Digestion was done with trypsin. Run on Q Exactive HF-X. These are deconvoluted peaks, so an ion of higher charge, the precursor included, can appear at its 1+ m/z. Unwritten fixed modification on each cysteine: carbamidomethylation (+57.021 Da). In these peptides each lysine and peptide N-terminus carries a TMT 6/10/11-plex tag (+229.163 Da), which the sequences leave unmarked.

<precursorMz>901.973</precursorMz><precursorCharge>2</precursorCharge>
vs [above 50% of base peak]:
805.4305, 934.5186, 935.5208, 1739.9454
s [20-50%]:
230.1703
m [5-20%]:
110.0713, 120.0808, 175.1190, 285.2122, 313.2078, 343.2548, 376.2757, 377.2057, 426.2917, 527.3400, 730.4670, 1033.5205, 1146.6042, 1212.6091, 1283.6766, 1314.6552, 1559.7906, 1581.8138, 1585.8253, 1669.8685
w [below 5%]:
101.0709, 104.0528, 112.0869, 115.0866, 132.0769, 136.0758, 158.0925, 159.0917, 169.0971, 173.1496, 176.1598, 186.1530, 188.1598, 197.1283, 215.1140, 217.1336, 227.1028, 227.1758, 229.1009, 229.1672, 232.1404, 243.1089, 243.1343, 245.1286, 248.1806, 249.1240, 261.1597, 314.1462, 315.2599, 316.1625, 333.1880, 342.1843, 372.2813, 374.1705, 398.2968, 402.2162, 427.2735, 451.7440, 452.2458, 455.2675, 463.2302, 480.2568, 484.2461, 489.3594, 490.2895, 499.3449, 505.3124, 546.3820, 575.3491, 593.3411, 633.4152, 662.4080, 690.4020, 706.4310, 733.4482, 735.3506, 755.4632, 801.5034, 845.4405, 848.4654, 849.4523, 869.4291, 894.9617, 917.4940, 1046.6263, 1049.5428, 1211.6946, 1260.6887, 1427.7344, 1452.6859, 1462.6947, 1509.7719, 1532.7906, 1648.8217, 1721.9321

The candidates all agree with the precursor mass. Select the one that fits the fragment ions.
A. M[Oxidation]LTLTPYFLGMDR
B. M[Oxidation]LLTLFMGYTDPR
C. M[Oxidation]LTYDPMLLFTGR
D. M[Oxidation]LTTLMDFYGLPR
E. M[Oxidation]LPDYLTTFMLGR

It's C: M[Oxidation]LTYDPMLLFTGR.

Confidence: very strong
Peak assignments: 175.1190 is y1+, 232.1404 is y2+, 333.1880 is y3+, 480.2568 is y4+, 593.3411 is y5+, 706.4310 is y6+, 934.5186 is y8+, 1049.5428 is y9+, 1212.6091 is y10+, 377.2057 is b1+, 490.2895 is b2+, 869.4291 is b5+, 158.0925 is y1-NH3+, 215.1140 is y2-NH3+, 316.1625 is y3-NH3+, 463.2302 is y4-NH3+, 917.4940 is y8-NH3+, 426.2917 is b2-CH4SO+, 527.3400 is b3-CH4SO+, 690.4020 is b4-CH4SO+, 805.4305 is b5-CH4SO+, 1033.5205 is b7-CH4SO+, 1146.6042 is b8-CH4SO+, 104.0528 is M immonium, 112.0869 is R-NH3 immonium, 120.0808 is F immonium, 136.0758 is Y immonium, 230.1703 is intact tag